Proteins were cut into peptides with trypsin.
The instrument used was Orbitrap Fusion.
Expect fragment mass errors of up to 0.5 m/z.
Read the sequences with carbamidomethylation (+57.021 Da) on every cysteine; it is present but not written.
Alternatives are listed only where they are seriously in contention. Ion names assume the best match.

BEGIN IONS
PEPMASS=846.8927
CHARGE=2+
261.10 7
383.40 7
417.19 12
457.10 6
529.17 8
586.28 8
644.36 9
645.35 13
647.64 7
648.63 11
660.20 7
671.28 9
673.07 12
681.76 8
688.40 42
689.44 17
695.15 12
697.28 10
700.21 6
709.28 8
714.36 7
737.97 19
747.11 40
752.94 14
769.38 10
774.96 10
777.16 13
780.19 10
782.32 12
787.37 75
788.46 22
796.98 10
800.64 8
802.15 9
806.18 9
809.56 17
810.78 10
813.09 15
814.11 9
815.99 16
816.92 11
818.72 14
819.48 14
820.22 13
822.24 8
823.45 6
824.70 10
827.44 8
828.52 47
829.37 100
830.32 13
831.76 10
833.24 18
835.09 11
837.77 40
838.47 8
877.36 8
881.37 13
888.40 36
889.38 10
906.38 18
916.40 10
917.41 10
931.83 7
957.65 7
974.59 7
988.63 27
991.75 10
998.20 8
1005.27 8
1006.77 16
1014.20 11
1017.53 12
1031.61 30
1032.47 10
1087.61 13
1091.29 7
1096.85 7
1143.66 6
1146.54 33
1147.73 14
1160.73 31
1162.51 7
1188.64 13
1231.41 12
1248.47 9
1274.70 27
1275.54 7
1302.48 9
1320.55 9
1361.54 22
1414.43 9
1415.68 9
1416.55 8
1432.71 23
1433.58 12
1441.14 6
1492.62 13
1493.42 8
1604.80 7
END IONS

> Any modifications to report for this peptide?
Modifications to report: none.

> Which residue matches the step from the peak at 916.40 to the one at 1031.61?
A difference of 115.21 is observed; it matches aspartate (D), residue mass 115.03.

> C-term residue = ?
Lysine [K].

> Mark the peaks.
261.10 -> y2, 688.40 -> y6, 787.37 -> y7, 916.40 -> y8, 1031.61 -> y9, 1160.73 -> y10, 1274.70 -> y11, 1361.54 -> y12, 1492.62 -> y13, 747.11 -> y13^2, 777.16 -> b7, 906.38 -> b8, 1005.27 -> b9, 1248.47 -> b11, 1432.71 -> b13, 769.38 -> y7-18, 1143.66 -> y10-17, 644.36 -> b6-18, 645.35 -> b6-17, 888.40 -> b8-18, 1302.48 -> b12-17, 1415.68 -> b13-17, 837.77 -> parent-18^2, 689.44 -> y6 13C, 788.46 -> y7 13C, 1032.47 -> y9 13C, 1275.54 -> y11 13C, 1416.55 -> b13-17 13C, 1433.58 -> b13 13C

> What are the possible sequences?
VTMSNEDEVNEALNK, 99%